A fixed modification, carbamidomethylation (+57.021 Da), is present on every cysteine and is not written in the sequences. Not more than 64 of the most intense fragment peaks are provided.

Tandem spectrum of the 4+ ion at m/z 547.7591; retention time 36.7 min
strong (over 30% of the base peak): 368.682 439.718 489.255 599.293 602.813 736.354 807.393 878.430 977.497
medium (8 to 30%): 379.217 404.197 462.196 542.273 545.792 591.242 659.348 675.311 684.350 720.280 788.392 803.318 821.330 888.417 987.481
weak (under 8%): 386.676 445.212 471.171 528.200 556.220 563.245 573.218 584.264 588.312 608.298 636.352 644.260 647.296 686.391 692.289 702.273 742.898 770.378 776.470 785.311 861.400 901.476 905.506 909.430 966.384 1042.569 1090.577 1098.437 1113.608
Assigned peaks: 368.682 [y6++], 404.197 [y7++], 439.718 [y8++], 462.196 [b4], 489.255 [y9++], 542.273 [y4], 545.792 [y10++], 563.245 [a5], 591.242 [b5], 599.293 [y5], 602.813 [y11++], 684.350 [y12++], 692.289 [a6], 702.273 [b6-H2O], 720.280 [b6], 736.354 [y6], 803.318 [b7-H2O], 807.393 [y7], 821.330 [b7], 861.400 [y8-NH3], 878.430 [y8], 966.384 [b8-H2O], 977.497 [y9], 1090.577 [y10], 1098.437 [b9]
Likeliest peptide: FGQEEETYNIVAAHGYFGR, probability 99%
Modifications: none | Elemental formula: C99H138N26O31 | Theoretical neutral mass: 2187.0021 Da | Precursor error: +2.4 ppm | Share of listed intensity explained: 79% | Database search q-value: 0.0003 | Protein match: Photosystem II protein D1 (psbA, P83755) | Residues: 239-257

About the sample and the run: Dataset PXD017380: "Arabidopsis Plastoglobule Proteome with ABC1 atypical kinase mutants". The specimen is from Arabidopsis thaliana. Sample details: strain: Col-0; time: 2.5 weeks growth; medium: soil, 16 hour photoperiod. The proteins underwent trypsin digestion. Mass spectrometer: Q Exactive.